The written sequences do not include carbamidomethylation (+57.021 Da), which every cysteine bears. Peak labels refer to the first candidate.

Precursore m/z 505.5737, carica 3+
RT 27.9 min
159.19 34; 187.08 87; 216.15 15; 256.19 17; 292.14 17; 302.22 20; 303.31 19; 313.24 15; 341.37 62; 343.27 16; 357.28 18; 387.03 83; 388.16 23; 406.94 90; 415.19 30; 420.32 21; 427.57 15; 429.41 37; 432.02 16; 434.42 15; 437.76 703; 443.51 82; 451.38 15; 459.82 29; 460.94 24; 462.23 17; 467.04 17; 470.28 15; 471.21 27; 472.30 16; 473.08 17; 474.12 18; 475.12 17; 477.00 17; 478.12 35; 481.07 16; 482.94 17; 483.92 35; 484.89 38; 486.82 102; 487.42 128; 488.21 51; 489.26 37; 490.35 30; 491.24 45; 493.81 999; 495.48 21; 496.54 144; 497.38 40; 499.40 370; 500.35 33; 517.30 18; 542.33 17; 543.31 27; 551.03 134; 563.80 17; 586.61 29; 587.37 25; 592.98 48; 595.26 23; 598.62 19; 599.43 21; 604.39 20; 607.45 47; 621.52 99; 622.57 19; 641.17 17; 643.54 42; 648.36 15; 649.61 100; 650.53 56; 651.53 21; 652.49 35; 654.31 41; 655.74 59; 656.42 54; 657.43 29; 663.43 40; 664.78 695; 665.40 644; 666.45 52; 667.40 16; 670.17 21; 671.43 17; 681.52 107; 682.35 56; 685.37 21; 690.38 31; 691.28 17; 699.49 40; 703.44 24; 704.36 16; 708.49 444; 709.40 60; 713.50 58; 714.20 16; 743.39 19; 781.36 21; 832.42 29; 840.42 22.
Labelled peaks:
187.08: b2
406.94: y7^2
443.51: y12^3
621.52: y11^2
664.78: y12^2
681.52: y6
682.35: y6 iso1
703.44: b7
708.49: y13^2
Top candidate: VSSGWGEMPNVHSK
Reliability: 99%
Mods: none
Bond coverage: 5 of 13
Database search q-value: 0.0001
Precursor neutral mass: 1513.699 Da
Stretches of unproven order: G4-E7, P9-K14

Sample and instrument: Sample details: run type: standard; material: synthetic tryptic peptide pool. Instrument: Orbitrap Fusion ETD; fragmentation: CID. The fragment scans are low resolution (about ±0.5 m/z). These are synthetic peptides, not a digest.